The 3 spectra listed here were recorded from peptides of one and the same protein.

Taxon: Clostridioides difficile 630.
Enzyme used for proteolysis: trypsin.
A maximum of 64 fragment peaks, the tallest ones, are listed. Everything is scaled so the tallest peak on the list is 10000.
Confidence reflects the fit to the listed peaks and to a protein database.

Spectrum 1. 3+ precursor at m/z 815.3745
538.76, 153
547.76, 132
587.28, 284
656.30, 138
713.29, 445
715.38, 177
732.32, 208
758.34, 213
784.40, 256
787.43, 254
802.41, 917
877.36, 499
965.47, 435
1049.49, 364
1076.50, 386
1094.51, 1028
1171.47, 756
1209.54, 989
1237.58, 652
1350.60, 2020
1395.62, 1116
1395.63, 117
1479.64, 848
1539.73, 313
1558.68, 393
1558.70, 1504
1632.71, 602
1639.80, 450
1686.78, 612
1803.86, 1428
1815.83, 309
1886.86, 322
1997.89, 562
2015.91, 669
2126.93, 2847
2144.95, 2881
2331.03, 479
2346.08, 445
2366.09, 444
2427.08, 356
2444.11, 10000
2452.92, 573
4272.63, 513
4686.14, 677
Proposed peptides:
  LWEEAEKYWDEYSKYNYK: almost certain, 99%
Ions assigned: 538.76 = y8-H2O++, 547.76 = y8++, 587.28 = y4, 715.38 = y5, 758.34 = b6, 784.40 = y6-H2O, 802.41 = y6, 965.47 = y7, 1049.49 = b8, 1076.50 = y8-H2O, 1094.51 = y8, 1209.54 = y9, 1350.60 = b10, 1395.62 = y10, 1479.64 = b11, 1558.68 = y11, 1686.78 = y12, 1815.83 = y13, 1886.86 = y14, 1997.89 = y15-H2O, 2015.91 = y15, 2126.93 = y16-H2O, 2144.95 = y16, 2331.03 = y17, 2444.11 = prec

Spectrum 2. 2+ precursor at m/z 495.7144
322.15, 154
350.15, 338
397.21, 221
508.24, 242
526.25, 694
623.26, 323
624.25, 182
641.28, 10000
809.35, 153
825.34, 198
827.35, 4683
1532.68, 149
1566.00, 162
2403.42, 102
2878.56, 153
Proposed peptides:
  YWDEYSK: almost certain, 99%
Ions assigned: 322.15 = a2, 350.15 = b2, 397.21 = y3, 508.24 = y4-H2O, 526.25 = y4, 623.26 = y5-H2O, 624.25 = y5-NH3, 641.28 = y5, 809.35 = y6-H2O, 827.35 = y6

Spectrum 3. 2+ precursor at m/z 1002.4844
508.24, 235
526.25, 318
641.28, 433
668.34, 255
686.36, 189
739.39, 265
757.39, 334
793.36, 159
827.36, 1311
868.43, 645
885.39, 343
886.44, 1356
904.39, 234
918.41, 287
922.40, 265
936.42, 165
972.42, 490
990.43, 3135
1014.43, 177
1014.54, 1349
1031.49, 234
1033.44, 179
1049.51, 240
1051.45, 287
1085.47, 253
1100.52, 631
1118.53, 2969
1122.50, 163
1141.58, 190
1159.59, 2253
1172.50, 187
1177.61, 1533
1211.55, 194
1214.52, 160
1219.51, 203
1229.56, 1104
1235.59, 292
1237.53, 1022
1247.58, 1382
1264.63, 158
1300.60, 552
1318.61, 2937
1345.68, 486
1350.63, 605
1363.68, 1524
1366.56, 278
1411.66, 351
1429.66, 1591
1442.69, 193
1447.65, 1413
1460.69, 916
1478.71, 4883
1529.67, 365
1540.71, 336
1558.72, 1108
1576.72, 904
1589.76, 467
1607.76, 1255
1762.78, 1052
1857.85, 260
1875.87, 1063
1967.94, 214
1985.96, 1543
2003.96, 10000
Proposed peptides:
  KLWEEAEKYWDEYSK: highly likely, 90%
Ions assigned: 508.24 = y4-H2O, 526.25 = y4, 641.28 = y5, 668.34 = b5-H2O, 686.36 = b5, 739.39 = b6-H2O, 757.39 = b6, 827.36 = y6, 868.43 = b7-H2O, 886.44 = b7, 972.42 = y7-H2O, 990.43 = y7, 1014.54 = b8, 1100.52 = y8-H2O, 1118.53 = y8, 1159.59 = b9-H2O, 1177.61 = b9, 1229.56 = y9-H2O, 1247.58 = y9, 1300.60 = y10-H2O, 1318.61 = y10, 1345.68 = b10-H2O, 1363.68 = b10, 1447.65 = y11, 1460.69 = b11-H2O, 1478.71 = b11, 1607.76 = b12, 1762.78 = y13, 1857.85 = b14, 1875.87 = y14, 2003.96 = prec

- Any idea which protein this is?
  Uncharacterized protein (CD630_15810, Q186D6).

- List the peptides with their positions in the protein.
  KLWEEAEKYWDEYSK (95-109), LWEEAEKYWDEYSKYNYK (96-113), YWDEYSK (103-109).

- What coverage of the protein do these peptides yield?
  Covered: 19 of 160 residues = 12%.